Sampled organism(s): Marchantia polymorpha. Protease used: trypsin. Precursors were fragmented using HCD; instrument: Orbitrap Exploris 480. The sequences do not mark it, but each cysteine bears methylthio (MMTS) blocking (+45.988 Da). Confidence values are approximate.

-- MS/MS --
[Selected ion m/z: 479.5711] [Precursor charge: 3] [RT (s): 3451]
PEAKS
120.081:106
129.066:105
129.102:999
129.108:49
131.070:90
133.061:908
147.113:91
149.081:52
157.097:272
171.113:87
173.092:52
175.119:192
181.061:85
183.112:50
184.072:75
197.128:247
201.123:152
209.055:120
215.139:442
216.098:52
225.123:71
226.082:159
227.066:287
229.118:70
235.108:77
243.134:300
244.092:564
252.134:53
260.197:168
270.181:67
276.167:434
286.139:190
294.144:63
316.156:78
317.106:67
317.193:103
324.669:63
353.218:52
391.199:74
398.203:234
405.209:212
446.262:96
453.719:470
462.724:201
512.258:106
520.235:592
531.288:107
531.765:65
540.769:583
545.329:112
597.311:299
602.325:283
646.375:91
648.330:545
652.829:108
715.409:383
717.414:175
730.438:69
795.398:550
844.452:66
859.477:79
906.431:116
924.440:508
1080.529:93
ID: DQLGVEFKDETR [firm, 99%]
PTMs: none
Theoretical neutral mass: 1435.6943 Da
Precursor mass error: -2.0 ppm
Bond coverage: 10 of 11
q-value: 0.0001
Measured neutral mass: 1435.691 Da
Residues the ladder does not order: D1-Q2
Fragment ions:
imm(F)	120.081
int GV-CO	129.102
int GV	157.097
int LG	171.113
y1	175.119
int VE-CO	201.123
a2	216.098
b2-H2O	226.082
b2-NH3	227.066
int VE	229.118
b2	244.092
int LGV	270.181
y2	276.167
int GVE	286.139
y5-NH3²⁺	316.156
y5²⁺	324.669
int FKD	391.199
y6²⁺	398.203
y3	405.209
y7-H2O²⁺	453.719
y7²⁺	462.724
y8²⁺	512.258
y4	520.235
y9-H2O²⁺	531.765
y9²⁺	540.769
y10²⁺	597.311
y5	648.330
y11-NH3²⁺	652.829
y6	795.398
y7-H2O	906.431
y7	924.440
y9	1080.529